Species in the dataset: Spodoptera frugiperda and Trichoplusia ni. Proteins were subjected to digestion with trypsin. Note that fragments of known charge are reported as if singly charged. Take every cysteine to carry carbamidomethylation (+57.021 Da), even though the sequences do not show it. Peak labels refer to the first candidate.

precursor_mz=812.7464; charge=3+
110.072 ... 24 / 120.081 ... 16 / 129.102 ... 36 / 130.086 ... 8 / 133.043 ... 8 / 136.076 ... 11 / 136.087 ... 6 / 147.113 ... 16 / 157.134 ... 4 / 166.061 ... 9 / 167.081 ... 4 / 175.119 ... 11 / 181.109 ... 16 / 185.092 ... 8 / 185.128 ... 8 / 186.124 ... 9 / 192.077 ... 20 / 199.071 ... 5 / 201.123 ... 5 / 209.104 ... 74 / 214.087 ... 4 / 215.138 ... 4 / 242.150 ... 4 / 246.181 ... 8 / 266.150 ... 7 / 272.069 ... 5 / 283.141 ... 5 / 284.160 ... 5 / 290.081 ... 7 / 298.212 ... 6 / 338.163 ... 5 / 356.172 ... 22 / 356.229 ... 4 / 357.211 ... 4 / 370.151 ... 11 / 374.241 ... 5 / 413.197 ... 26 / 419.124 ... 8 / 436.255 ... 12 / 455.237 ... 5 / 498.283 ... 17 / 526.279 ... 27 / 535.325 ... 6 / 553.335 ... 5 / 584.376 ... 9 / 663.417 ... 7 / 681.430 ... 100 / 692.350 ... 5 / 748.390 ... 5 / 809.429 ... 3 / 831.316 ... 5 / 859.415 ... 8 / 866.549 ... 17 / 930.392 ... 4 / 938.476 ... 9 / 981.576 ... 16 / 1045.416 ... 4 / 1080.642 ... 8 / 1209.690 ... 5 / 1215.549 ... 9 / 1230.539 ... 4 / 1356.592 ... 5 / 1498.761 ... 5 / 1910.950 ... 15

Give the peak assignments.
{"681.430": "y6+", "209.104": "b2+", "129.102": "y1-H2O+", "526.279": "b5+", "413.197": "b4+", "110.072": "imm H", "356.172": "b3+", "498.283": "a5+", "866.549": "y8+", "147.113": "y1+", "981.576": "y9+", "181.109": "a2+", "120.081": "imm F", "1910.950": "y17+", "436.255": "int. PPIQ", "584.376": "y5+", "186.124": "int. GK", "938.476": "b9+", "130.086": "y1-NH3+", "133.043": "imm C(cam)", "419.124": "int. ECE", "185.092": "int. PS", "1080.642": "y10+", "246.181": "y2+", "266.150": "int. PSV-H2O", "290.081": "int. EC", "535.325": "int. PPIQV", "1209.690": "y11+", "1356.592": "b12+", "284.160": "int. PSV", "374.241": "y3+", "692.350": "b7-H2O+", "338.163": "b3-H2O+", "272.069": "int. EC-H2O", "1498.761": "y13+", "167.081": "int. PS-H2O", "357.211": "y3-NH3+", "242.150": "int. IQ", "356.229": "y3-H2O+", "809.429": "b8+"}

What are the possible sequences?
AHFGLPSVECEEVDGKPPIQVK
Chance of being right: 99%

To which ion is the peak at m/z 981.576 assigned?
Identity of m/z 981.576: y9+ - the last 9 residues (DGKPPIQVK), charge 1+.

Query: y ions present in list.
y1, y2, y3, y5, y6, y8, y9, y10, y11, y13 and y17.

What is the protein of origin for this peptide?
SFRICE_022899 (SFRICE_022899, A0A2H1VVJ9, Spodoptera frugiperda), residues 370 to 391 (shared; other genes: 2).

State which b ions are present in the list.
b2, b3, b4, b5, b8, b9 and b12.